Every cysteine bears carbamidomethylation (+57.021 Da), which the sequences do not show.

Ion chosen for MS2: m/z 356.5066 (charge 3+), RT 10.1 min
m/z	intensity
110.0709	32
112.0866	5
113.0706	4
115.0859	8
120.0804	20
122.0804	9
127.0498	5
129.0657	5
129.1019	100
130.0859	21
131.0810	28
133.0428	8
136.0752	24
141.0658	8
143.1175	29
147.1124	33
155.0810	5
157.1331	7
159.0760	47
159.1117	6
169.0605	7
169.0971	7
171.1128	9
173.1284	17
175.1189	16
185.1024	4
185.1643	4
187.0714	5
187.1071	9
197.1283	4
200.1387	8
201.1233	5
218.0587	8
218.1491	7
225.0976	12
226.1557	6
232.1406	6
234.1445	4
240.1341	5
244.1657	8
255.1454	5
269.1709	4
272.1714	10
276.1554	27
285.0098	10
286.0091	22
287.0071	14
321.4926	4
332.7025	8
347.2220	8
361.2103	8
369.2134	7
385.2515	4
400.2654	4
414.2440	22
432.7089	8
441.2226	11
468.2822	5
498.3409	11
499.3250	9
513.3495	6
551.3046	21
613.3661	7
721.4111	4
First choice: DACGIHARPA
Estimated confidence: almost certain, 99%
Calculated mass: 1066.4978 Da; Precursor error: +0.1 ppm; Share of listed intensity explained: 29%; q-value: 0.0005
Peak labels:
imm. H: 110.0709
imm. R-NH3: 112.0866
imm. C(cam): 133.0428
a2+: 159.0760
b2-H2O+: 169.0605
y2-H2O+: 169.0971
b2+: 187.0714
y2+: 187.1071
y5++: 276.1554
y6++: 332.7025
y7++: 361.2103
y4+: 414.2440
y8-NH3++: 432.7089
y8++: 441.2226
y5+: 551.3046
y7+: 721.4111

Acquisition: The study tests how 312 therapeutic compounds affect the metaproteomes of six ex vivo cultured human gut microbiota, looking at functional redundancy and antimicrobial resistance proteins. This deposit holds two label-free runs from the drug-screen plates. Recorded for this sample: organism: human gut metagenome; material: feces (ex vivo cultured gut microbiota). Protein digestion was performed with trypsin. The mass spectrometer used was Orbitrap Exploris 480, with HCD as the fragmentation method.